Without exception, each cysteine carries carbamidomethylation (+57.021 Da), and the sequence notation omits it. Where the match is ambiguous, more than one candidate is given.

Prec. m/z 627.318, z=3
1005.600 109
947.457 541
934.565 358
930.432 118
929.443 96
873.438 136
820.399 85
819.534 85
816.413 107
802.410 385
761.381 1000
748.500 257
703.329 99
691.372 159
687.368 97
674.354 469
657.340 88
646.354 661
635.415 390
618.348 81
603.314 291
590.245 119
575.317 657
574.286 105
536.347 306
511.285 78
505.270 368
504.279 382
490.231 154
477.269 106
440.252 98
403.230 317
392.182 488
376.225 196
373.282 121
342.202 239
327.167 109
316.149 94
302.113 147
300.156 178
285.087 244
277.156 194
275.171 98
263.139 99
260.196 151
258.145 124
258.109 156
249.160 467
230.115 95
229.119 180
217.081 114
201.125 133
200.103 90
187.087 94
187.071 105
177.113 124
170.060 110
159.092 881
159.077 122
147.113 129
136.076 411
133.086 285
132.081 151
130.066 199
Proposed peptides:
1. YIDLLSEVWDAATGAQK: 99%
Modified residues: none; Backbone bonds with an ion: 12 of 16; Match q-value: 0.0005; Neutral mass: 1878.932 Da
Identified fragments:
147.11: y1
275.17: y2
403.23: y4
504.28: y5
575.32: y6
646.35: y7
761.38: y8
947.46: y9
802.41: y15++
277.16: b2
392.18: b3
505.27: b4
618.35: b5
258.15: y2-NH3
929.44: y9-H2O
930.43: y9-NH3
687.37: b6-H2O
816.41: b7-H2O
249.16: a2
477.27: a4
159.08: internal-TG
187.07: internal-DA
200.10: internal-AQ
201.13: internal-LS
217.08: internal-SE
229.12: internal-ID
230.12: internal-ATG
258.11: internal-DAA
302.11: internal-WD
316.15: internal-SEV
342.20: internal-IDL
136.08: Imm-Y
159.09: Imm-W

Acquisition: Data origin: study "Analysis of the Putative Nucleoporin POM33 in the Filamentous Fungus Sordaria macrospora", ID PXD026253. The sample was sourced from Sordaria macrospora. The study asks which proteins interact with the putative nucleoporin POM33 in Sordaria macrospora, and whether it anchors the STRIPAK complex. TagRFP-T pulldowns from a POM33-TagRFP-T complemented deletion strain were compared with a free TagRFP-T control strain, with three biological replicates in two independent experiments, followed by label-free quantification. Sample details: material: mycelium; medium: biomalt maize medium (BMM), liquid; time: 3 days growth; extract: anti-TagRFP-T pulldown, in-gel tryptic digest. enzyme=trypsin. Acquired on Q Exactive HF. Fragment peaks have been charge-reduced to 1+ wherever their charge could be determined.